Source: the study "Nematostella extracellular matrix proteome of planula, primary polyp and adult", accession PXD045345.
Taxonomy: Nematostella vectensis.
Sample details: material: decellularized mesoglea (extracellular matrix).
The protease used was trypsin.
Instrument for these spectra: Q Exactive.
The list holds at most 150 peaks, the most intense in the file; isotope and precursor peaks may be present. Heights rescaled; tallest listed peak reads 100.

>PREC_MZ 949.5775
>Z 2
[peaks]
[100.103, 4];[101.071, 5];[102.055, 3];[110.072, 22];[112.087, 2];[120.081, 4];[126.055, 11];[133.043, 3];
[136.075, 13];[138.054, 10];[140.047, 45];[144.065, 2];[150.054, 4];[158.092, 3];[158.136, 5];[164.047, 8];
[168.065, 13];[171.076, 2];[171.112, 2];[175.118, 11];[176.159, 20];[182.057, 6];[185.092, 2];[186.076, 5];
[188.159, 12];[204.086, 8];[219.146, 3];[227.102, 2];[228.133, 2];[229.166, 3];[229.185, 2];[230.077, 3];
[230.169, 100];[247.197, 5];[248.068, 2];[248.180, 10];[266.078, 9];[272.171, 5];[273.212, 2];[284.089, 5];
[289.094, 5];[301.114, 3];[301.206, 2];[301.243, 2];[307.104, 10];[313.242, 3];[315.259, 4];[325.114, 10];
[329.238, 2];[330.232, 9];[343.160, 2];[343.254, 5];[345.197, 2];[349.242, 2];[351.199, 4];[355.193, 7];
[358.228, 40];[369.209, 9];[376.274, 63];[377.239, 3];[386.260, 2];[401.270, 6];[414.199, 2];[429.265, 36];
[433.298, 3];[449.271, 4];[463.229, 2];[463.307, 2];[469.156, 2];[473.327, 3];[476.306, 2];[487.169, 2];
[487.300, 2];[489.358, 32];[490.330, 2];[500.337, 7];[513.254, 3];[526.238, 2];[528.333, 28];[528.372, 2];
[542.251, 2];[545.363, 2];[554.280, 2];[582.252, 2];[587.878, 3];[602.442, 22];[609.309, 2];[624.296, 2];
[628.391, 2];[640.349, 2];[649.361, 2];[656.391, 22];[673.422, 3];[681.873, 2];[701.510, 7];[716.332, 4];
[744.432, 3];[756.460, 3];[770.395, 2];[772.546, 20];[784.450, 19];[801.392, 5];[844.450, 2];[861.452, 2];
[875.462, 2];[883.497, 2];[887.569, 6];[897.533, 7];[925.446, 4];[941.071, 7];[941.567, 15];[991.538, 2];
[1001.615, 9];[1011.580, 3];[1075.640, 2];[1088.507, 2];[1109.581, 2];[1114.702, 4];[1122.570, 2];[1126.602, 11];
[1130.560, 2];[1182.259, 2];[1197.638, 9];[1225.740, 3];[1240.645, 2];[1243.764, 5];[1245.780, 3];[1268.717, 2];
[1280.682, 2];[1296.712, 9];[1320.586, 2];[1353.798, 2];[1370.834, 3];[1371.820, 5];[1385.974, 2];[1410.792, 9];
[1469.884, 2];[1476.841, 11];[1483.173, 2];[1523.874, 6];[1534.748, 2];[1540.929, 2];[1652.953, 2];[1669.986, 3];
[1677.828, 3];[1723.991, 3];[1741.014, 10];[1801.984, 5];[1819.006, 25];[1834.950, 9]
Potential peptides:
1. [TMT6plex]-QAVQQLNDAVILK[TMT6plex], firm
Mods: a TMT 6/10/11-plex tag on the N-terminus and a TMT 6/10/11-plex tag on K13 | Molecular formula: C79[13C]8H150N20[15N]2O24 | Calculated monoisotopic mass: 1897.1402 Da | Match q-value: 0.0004 | Protein match: Beclin 1-associated autophagy-related key regulator (NEMVEDRAFT_v1g245460, A7SI99) | Precursor neutral mass: 1897.140 Da | Residues whose order the peaks leave open: none
Peaks accounted for: 376.274 y1+, 489.358 y2+, 602.442 y3+, 701.510 y4+, 772.546 y5+, 887.569 y6+, 1001.615 y7+, 1114.702 y8+, 1469.884 y11+, 1540.929 y12+, 358.228 b1+, 429.265 b2+, 528.333 b3+, 656.391 b4+, 784.450 b5+, 897.533 b6+, 1011.580 b7+, 1126.602 b8+, 1197.638 b9+, 1296.712 b10+, 1225.740 y9-NH3+, 1353.798 y10-NH3+, 1109.581 b8-NH3+, 330.232 a1+, 401.270 a2+, 500.337 a3+, 628.391 a4+, 1268.717 a10+, 171.112 AV internal, 228.133 VQ internal, 230.077 ND internal, 301.114 NDA internal, 343.160 LND internal, 414.199 LNDA internal, 101.071 immonium Q, 230.169 whole tag